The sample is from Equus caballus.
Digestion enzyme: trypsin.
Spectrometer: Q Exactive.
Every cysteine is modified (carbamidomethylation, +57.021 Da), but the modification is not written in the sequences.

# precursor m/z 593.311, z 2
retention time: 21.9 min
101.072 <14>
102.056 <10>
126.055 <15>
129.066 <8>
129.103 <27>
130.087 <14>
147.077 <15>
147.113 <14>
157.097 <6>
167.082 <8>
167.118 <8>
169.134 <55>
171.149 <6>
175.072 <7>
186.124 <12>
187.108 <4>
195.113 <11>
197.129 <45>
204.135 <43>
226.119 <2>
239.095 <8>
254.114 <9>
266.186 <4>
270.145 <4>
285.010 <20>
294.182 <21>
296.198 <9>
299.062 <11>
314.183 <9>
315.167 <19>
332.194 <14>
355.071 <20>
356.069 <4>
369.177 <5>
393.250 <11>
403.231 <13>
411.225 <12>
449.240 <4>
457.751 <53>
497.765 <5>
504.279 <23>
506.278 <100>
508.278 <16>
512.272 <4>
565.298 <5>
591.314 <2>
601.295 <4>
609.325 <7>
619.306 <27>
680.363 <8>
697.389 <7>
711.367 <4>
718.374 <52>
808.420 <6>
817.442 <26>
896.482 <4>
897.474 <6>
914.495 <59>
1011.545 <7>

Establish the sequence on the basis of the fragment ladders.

The precursor m/z of 593.311 at charge 2+ translates to a neutral mass of 1184.607 Da.

y ions in order from the C-terminus, measured from water plus a proton (19.018):
y1 147.113: +128.095 = K
y2 204.135: +57.022 = G
y3 332.194: +128.059 = Q
y4 403.231: +71.037 = A
y5 504.279: +101.048 = T
y6 619.306: +115.027 = D
y7 718.374: +99.068 = V
y8 817.442: +99.068 = V
y9 914.495: +97.053 = P
y10 1011.545: +97.050 = P
From: last y ion; to: whole peptide (MH+); difference: 174.07 = a mass that would fit S + S

b fragments, read from the N-terminus, starting with one proton (1.007):
b2 175.072: +174.065 = a mass that would fit S + S
b4 369.177: +194.105 = a mass that would fit P + P

Partial sequence: (174.065 Da)PPVVDTAQGK.

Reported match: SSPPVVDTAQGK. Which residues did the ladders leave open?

174.065 Da is SS, whose residues add up to 174.064.
Total: 1184.604 Da calculated, 1184.607 Da from the precursor.

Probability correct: 99%
Matched peaks: immonium Q 101.072 | y1-H2O 129.103 | y1-NH3 130.087 | a2 147.077 | y1 147.113 | PP-CO internal 167.118 | PV-CO internal 169.134 | b2 175.072 | y2-H2O 186.124 | y2-NH3 187.108 | PP internal 195.113 | PV internal 197.129 | y2 204.135 | b3-H2O 254.114 | PPV internal 294.182 | PVV internal 296.198 | y3-H2O 314.183 | y3-NH3 315.167 | y3 332.194 | b4 369.177 | PPVV internal 393.250 | y4 403.231 | PVVD internal 411.225 | y9-NH3++ 449.240 | y9++ 457.751 | y10-NH3++ 497.765 | y5 504.279 | y10++ 506.278 | PPVVD internal 508.278 | PVVDT internal 512.272 | y6-H2O 601.295 | PPVVDT internal 609.325 | y6 619.306 | y7 718.374 | y8 817.442 | y9-H2O 896.482 | y9-NH3 897.474 | y9 914.495 | y10 1011.545